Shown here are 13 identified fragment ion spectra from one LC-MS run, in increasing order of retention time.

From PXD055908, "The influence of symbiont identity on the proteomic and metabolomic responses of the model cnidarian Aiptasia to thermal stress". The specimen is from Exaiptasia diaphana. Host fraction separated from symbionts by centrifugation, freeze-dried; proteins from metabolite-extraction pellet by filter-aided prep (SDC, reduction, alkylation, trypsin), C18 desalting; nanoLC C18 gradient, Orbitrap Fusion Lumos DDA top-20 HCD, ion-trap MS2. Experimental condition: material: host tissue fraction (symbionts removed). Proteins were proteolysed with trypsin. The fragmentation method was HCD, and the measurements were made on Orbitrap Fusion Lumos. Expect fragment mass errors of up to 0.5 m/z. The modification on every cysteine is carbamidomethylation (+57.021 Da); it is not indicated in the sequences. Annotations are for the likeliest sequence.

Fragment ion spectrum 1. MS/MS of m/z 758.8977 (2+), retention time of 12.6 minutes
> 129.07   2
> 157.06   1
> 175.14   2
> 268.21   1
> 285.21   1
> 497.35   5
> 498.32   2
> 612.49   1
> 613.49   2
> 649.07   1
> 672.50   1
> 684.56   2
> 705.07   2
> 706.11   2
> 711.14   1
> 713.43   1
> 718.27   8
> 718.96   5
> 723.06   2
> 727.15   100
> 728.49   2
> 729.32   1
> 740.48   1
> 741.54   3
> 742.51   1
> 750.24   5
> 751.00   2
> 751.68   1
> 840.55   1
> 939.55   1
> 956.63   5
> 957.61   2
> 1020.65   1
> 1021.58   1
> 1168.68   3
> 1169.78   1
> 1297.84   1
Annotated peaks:
y1 +R	175.14
b4	497.35
b7 +TIE	840.55
a1	129.07
prec-H2O++	750.24
b4 iso1	498.32
Potential peptides:
  RKPDTIEVQQM(ox)R 90%
Elemental formula: C62H109N21O21S | Taxon: Exaiptasia diaphana

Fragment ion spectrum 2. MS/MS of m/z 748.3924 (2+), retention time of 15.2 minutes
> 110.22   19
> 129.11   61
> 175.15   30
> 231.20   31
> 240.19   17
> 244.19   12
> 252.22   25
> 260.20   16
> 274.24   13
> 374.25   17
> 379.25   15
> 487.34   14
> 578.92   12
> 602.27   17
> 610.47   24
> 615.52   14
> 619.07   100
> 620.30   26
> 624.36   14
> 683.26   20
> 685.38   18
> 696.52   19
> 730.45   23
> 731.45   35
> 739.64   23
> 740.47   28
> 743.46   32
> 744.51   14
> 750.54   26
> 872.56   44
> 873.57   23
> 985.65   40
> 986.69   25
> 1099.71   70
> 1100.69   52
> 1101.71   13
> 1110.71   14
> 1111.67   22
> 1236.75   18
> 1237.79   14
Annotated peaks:
y1 +R	175.15
y3 +QA	374.25
y4 +I	487.34
y5 +Q	615.52
y6 +Q	743.46
y7 +E	872.56
y8 +L	985.65
y9 +N	1099.71
y10 +H	1236.75
y10++	619.07
y11++ +K	683.26
b2 +MK	260.20
b5 +HNL	624.36
b3-H2O	379.25
prec-H2O++	739.64
imm H	110.22
y6 iso1	744.51
y7 iso1	873.57
y8 iso1	986.69
y9 iso1	1100.69
y10 iso1	1237.79
Potential peptides:
  MKHNLEQQIQAR 99%
Elemental formula: C62H106N22O19S | Taxon: Exaiptasia diaphana

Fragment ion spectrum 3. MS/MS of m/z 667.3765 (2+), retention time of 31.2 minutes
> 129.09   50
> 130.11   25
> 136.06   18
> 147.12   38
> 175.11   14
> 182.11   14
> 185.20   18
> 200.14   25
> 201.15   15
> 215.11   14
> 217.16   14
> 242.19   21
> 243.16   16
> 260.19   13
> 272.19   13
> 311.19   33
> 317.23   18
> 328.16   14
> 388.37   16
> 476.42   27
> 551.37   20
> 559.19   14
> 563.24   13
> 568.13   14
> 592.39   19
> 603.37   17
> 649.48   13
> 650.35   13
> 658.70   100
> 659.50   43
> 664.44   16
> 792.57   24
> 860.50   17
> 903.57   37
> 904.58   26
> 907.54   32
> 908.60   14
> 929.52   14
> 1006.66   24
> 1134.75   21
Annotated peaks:
y1 +K	147.12
y2 +L	260.19
y3 +G	317.23
y4 +A	388.37
y5 +Y	551.37
y6 +L	664.44
y7 +K	792.57
y8 +D	907.54
y9 +V	1006.66
y10 +Q	1134.75
y10++	568.13
y11++ +A	603.37
b2 +QA	200.14
b3 +Q	328.16
y1-H2O	129.09
y2-H2O	242.19
b2-H2O	182.11
b3-NH3	311.19
b8-NH3	929.52
prec-H2O++	658.70
imm Y	136.06
y8 iso1	908.60
Potential peptides:
  QAQVDKLYAGLK 99%
Elemental formula: C60H100N16O18

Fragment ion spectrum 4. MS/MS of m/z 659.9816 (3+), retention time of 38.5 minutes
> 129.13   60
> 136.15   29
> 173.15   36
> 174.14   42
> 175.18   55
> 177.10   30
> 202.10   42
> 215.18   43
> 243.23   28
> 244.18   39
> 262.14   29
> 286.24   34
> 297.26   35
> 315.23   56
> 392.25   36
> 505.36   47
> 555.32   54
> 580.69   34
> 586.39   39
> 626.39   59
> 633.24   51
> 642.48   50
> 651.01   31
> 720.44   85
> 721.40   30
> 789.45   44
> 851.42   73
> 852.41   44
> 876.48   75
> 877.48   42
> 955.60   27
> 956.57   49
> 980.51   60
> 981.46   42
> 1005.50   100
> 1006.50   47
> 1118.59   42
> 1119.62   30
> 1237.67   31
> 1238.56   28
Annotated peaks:
y1 +R	175.18
y4 +NSE	505.36
y5 +Q	633.24
y6 +S	720.44
y7 +M	851.42
y8 +E	980.51
y11 +SGL	1237.67
b2 +AT	173.15
b8	642.48
y6 iso1	721.40
y7 iso1	852.41
y8 iso1	981.46
y11 iso1	1238.56
Potential peptides:
  ATNAGGVAVSGLEMSQNSER 90%
Elemental formula: C78H132N26O32S | Taxon: Exaiptasia diaphana

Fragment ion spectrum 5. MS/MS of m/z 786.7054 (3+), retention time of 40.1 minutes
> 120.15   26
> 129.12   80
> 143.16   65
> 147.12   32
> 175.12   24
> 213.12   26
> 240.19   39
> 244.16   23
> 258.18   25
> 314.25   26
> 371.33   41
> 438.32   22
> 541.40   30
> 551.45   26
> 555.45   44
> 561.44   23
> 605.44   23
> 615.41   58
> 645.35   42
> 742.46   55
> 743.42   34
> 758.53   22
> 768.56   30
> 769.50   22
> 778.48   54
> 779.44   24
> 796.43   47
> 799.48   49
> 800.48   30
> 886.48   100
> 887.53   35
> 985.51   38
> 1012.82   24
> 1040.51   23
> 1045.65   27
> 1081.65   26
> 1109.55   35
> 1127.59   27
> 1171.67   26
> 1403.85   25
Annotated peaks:
y1 +K	147.12
y7	645.35
y8 +P	742.46
y9 +G	799.48
y10 +S	886.48
y11 +V	985.51
b5	551.45
b8 +TGS	796.43
b10 +PF	1040.51
b11 +S	1127.59
y1-H2O	129.12
b8-H2O	778.48
b9-H2O++	438.32
b11-H2O	1109.55
imm F	120.15
y8 iso1	743.42
b8-H2O iso1	779.44
y9 iso1	800.48
y10 iso1	887.53
Potential peptides:
  EGQHVTGSPFSVM(ox)VSGPGPADASK 90%
Elemental formula: C100H156N28O36S | Taxon: Exaiptasia diaphana

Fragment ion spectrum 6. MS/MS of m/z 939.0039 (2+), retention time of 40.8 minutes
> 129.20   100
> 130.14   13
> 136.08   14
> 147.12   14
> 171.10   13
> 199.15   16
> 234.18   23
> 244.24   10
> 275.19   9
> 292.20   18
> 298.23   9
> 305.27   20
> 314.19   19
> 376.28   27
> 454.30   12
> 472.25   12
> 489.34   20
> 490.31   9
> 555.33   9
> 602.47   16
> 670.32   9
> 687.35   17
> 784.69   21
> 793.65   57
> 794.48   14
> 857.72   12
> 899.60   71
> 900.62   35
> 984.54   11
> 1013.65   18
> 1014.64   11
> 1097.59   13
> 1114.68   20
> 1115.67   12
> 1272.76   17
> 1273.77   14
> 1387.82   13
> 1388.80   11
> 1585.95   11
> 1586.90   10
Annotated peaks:
y1 +K	147.12
y2 +S	234.18
y3 +A	305.27
y4 +A	376.28
y5 +L	489.34
y6 +L	602.47
y9 +PSL	899.60
y10 +N	1013.65
y11 +T	1114.68
y13 +GT	1272.76
y14 +D	1387.82
y16 +PT	1585.95
y16++	793.65
y17++ +K	857.72
b2 +YK	292.20
b4 +PT	490.31
b13	1388.80
y1-H2O	129.20
y11-NH3	1097.59
b2-NH3	275.19
b4-H2O	472.25
y9 iso1	900.62
y10 iso1	1014.64
y11 iso1	1115.67
y13 iso1	1273.77
y16 iso1	1586.90
Potential peptides:
  YKPTDGTTNPSLLLAASK 99%
Elemental formula: C83H137N21O28 | Taxon: Exaiptasia diaphana

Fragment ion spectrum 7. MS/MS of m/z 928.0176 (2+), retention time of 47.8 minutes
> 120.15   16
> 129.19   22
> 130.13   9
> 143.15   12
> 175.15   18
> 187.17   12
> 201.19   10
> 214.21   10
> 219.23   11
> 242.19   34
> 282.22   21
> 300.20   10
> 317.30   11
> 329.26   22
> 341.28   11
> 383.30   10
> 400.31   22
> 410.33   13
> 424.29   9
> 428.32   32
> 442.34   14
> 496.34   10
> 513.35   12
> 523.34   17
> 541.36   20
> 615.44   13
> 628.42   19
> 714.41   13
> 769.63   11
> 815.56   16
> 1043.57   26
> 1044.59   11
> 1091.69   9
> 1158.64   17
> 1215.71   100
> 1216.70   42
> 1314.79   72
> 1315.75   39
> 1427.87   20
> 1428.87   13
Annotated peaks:
y1 +R	175.15
y3 +PK	400.31
y5 +TN	615.44
y7 +TV	815.56
y9 +DL	1043.57
y10 +D	1158.64
y11 +G	1215.71
y12 +V	1314.79
y13 +I	1427.87
b2 +VS	187.17
b3 +I	300.20
b4 +Q	428.32
b5 +I	541.36
y3-NH3	383.30
y4-H2O	496.34
y14-H2O++	769.63
b3-H2O	282.22
b4-H2O	410.33
b5-H2O	523.34
a5	513.35
y6 or y13++	714.41
y9 iso1	1044.59
y11 iso1	1216.70
y12 iso1	1315.75
y13 iso1	1428.87
Potential peptides:
  VSIQIVGDDLTVTNPKR 99%
Elemental formula: C80H139N23O27

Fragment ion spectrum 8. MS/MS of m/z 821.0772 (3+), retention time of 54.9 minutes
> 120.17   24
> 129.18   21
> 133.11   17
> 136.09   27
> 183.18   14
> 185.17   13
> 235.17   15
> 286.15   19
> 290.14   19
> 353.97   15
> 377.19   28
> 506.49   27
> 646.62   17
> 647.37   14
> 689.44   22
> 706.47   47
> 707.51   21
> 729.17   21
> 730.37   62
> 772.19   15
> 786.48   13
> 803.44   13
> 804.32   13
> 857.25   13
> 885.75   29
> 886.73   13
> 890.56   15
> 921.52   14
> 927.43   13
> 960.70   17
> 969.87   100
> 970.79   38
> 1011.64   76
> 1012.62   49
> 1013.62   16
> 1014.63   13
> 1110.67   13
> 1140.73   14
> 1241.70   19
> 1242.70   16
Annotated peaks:
y7	689.44
y10 +PPK	1011.64
y10++	506.49
y11 +E	1140.73
y12 +T	1241.70
y15++ +TSL	772.19
y17++ +GL	857.25
y18++ +G	885.75
y20++ +PA	969.87
b2 +FS	235.17
y20-H2O++	960.70
b3-H2O	377.19
imm F	120.17
y10 iso1	1012.62
y12 iso1	1242.70
Potential peptides:
  FSCEPAGGLTSLTEPPKGPGFGVR 90%
Elemental formula: C109H169N29O34S | Taxon: Exaiptasia diaphana

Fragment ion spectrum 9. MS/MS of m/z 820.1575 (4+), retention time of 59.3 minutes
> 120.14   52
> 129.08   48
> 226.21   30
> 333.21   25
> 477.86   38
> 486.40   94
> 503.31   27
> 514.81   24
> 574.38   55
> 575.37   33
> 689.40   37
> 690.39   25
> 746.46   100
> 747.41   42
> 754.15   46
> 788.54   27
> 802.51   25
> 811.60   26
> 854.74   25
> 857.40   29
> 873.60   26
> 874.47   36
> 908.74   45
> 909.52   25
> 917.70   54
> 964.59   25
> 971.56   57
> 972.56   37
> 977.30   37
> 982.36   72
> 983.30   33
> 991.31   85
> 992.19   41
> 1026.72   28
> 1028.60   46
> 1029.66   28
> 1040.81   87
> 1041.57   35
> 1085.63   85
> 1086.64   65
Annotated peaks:
y3 +TGR	333.21
y5 +GL	503.31
y6 +A	574.38
y7 +D	689.40
y8 +G	746.46
y9 +Q	874.47
y10 +P	971.56
y11 +G	1028.60
y11++	514.81
y12 +G	1085.63
b8	964.59
b16++	917.70
b17++ +F	991.31
b18++ +V	1040.81
y9-NH3	857.40
imm F	120.14
y8 iso1	747.41
y10 iso1	972.56
y11 iso1	1029.66
y12 iso1	1086.64
Potential peptides:
  KYLDEDTVYHLQPSGSFVIGGPQGDAGLTGR 90%
Elemental formula: C145H221N39O48 | Taxon: Exaiptasia diaphana

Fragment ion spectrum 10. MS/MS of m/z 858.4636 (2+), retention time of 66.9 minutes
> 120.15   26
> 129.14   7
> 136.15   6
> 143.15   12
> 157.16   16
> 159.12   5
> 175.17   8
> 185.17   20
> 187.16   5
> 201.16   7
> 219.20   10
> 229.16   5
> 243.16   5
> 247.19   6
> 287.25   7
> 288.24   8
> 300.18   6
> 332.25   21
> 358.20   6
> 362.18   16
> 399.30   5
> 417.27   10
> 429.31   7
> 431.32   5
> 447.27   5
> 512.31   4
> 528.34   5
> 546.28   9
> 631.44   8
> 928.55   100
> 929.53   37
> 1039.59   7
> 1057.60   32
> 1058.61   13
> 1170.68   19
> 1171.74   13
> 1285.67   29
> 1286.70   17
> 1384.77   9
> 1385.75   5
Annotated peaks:
y1 +R	175.17
y2 +I	288.24
y3 +E	417.27
y8	928.55
y9 +E	1057.60
y10 +L	1170.68
y11 +D	1285.67
y12 +V	1384.77
b2 +AI	185.17
b3 +F	332.25
b4 +V	431.32
b5 +D	546.28
y3-H2O	399.30
y9-H2O	1039.59
b5-H2O	528.34
a2 or y1-H2O	157.16
y5 or a6	631.44
imm F	120.15
y8 iso1	929.53
y9 iso1	1058.61
y10 iso1	1171.74
y11 iso1	1286.70
y12 iso1	1385.75
Potential peptides:
  AIFVDLEPTVVDEIR 99%
Elemental formula: C78H126N18O25 | Taxon: Exaiptasia diaphana

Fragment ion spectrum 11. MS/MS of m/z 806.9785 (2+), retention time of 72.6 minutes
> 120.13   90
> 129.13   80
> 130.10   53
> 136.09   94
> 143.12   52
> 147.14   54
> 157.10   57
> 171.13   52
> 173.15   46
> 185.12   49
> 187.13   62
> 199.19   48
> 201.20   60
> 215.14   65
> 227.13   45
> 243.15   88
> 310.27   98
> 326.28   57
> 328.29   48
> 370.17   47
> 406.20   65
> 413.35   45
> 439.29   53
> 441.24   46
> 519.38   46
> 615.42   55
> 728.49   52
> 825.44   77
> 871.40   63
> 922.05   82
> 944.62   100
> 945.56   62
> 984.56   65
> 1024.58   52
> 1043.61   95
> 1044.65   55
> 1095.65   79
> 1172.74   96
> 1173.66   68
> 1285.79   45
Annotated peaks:
y1 +K	147.14
y5	615.42
y6 +L	728.49
y8 +SE	944.62
y9 +V	1043.61
y10 +E	1172.74
y11 +L	1285.79
b2 +LT	215.14
b3 +I	328.29
b4 +L	441.24
y1-H2O	129.13
b3-H2O	310.27
a2	187.13
a4	413.35
y8 iso1	945.56
y9 iso1	1044.65
y10 iso1	1173.66
Potential peptides:
  LTILEVSELNQLLK 99%
Elemental formula: C73H129N17O23 | Taxon: Exaiptasia diaphana

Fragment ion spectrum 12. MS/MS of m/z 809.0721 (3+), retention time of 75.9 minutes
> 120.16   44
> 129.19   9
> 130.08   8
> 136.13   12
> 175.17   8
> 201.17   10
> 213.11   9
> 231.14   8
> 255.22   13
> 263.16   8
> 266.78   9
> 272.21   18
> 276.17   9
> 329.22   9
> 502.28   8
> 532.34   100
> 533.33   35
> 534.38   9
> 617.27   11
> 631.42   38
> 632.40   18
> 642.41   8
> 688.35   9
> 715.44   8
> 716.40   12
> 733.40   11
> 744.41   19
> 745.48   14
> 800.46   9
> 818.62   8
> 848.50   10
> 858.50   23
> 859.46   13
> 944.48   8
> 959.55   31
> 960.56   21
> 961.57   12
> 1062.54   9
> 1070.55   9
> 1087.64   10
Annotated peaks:
y1 +R	175.17
y2 +P	272.21
y4 +PY	532.34
y4++	266.78
y5 +V	631.42
y6 +L	744.41
y7 +N	858.50
y8 +T	959.55
y9 +Q	1087.64
b2 +FD	263.16
b7	733.40
b8 +D	848.50
b10 +LT	1062.54
y2-NH3	255.22
y9-NH3	1070.55
b5-H2O	502.28
b6-NH3	617.27
b7-H2O	715.44
b7-NH3	716.40
imm F	120.16
imm Y	136.13
y4 iso1	533.33
y5 iso1	632.40
y7 iso1	859.46
y8 iso1	960.56
Potential peptides:
  FDGSLNVDLTEFQTNLVPYPR 99%
Elemental formula: C110H165N27O35 | Taxon: Exaiptasia diaphana

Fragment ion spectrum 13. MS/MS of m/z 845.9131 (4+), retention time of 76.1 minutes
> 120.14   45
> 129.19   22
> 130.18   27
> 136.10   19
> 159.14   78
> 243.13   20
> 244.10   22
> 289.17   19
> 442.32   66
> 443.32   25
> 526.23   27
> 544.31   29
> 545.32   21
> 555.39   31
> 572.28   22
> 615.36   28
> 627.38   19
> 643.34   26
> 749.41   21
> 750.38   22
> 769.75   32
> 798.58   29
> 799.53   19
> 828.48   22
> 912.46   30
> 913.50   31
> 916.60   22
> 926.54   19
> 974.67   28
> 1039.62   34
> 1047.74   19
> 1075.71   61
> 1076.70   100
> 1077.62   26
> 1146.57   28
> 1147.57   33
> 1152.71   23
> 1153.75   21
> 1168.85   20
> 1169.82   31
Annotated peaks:
y4	442.32
y5 +L	555.39
y7 +NE	798.58
y8 +Q	926.54
y9 +L	1039.62
y10 +L	1152.71
y18++	1047.74
y23+++	913.50
b6	572.28
b7 +A	643.34
a6	544.31
a7	615.36
y16++ or b9	916.60
imm F	120.14
imm W	159.14
y4 iso1	443.32
y7 iso1	799.53
y10 iso1	1153.75
Potential peptides:
  DTGANLAICQWGFDDEANHLLLQNELPAVR 90%
Elemental formula: C147H226N42O48S | Taxon: Exaiptasia diaphana